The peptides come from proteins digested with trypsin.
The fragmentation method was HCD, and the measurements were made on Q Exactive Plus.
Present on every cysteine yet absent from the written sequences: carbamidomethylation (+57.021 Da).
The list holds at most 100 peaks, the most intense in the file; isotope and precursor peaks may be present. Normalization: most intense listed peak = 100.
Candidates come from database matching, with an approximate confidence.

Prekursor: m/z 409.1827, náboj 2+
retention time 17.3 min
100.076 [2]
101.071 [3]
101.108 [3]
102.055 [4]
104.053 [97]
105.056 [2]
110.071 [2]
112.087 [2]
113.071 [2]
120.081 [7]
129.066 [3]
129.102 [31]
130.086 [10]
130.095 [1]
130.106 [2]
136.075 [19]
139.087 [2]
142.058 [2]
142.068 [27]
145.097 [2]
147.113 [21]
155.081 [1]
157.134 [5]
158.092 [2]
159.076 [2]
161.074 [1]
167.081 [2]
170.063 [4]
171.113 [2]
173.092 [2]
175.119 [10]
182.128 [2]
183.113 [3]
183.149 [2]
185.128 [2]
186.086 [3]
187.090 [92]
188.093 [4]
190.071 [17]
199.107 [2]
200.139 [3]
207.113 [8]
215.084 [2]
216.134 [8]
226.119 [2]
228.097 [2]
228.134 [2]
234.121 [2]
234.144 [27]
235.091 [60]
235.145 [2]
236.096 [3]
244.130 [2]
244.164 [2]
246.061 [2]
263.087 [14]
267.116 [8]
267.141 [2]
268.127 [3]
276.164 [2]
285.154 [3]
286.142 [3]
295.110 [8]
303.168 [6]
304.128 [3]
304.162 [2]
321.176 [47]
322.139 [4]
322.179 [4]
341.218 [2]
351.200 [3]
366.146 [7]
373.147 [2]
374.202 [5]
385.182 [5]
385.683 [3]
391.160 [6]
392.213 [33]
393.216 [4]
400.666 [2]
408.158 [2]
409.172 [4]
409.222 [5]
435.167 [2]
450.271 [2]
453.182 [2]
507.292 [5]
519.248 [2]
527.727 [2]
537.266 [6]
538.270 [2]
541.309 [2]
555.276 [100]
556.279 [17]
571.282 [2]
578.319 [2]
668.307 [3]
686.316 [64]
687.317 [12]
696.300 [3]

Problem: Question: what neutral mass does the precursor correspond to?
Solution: 816.351 Da, calculated as (m/z − 1.00728) × 2.

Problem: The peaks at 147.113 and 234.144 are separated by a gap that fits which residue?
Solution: The residue matching the gap of 87.031 is serine (S), residue mass 87.032.

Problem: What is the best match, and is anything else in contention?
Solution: MMYASSK
Confidence: 99%

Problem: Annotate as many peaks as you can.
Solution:
mz,ion
101.108,imm K
104.053,imm M
105.056,imm M 13C
129.102,y1-18
130.086,y1-17
130.106,y1-18 13C
136.075,imm Y
147.113,y1
159.076,internal AS
216.134,y2-18
234.144,y2
235.091,a2
236.096,a2 13C
263.087,b2
267.116,internal MY-28
295.110,internal MY
303.168,y3-18
304.128,internal YAS-18
321.176,y3
322.139,internal YAS
322.179,y3 13C
366.146,internal MYA
374.202,y4-18
392.213,y4
393.216,y4 13C
400.666,precursor-17^2+
409.172,internal YASS
453.182,internal MYAS
537.266,y5-18
538.270,y5-18 13C
555.276,y5
556.279,y5 13C
668.307,y6-18
686.316,y6
687.317,y6 13C

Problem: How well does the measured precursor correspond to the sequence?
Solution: Against the calculated m/z of 409.1828, the error is -0.2 ppm.

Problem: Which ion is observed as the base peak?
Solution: m/z 555.276 is labelled y5, which refers to the last 5 residues (YASSK), charge 1+.

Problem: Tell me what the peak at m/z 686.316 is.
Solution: m/z 686.316: y6, the last 6 residues (MYASSK), charge 1+.

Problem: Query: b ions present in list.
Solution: b2.